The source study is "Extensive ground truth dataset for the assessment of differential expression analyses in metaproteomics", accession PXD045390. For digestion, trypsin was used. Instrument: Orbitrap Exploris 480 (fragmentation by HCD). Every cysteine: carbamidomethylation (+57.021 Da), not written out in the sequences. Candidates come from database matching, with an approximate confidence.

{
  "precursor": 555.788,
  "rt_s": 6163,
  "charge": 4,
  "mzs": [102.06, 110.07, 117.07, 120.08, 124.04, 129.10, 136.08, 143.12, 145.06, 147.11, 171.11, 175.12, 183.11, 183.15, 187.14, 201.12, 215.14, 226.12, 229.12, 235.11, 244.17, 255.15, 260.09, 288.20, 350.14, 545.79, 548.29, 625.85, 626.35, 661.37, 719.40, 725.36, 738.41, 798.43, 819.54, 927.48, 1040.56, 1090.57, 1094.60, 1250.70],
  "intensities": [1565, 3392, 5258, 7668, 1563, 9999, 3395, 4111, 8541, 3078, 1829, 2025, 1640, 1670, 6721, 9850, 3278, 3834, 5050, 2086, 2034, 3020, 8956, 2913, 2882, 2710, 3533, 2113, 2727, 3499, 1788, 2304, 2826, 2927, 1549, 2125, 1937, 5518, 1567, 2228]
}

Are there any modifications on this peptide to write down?
No, nothing to report.

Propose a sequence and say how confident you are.
- SGDIEDKPQPLIEHLMELR (confident)

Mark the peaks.
175.12 y1, 288.20 y2, 548.29 y4, 661.37 y5, 798.43 y6, 927.48 y7, 1040.56 y8, 1250.70 y10, 625.85 y10^2, 738.41 y12^2, 145.06 b2, 260.09 b3, 117.07 a2, 102.06 Imm-E, 110.07 Imm-H, 626.35 y10^2 M+1

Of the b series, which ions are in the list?
b2 and b3.

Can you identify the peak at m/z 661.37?
The signal at m/z 661.37 is annotated y5: the last 5 residues (LMELR), charge 1+.

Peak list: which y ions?
y1, y2, y4, y5, y6, y7, y8, y10 and y12.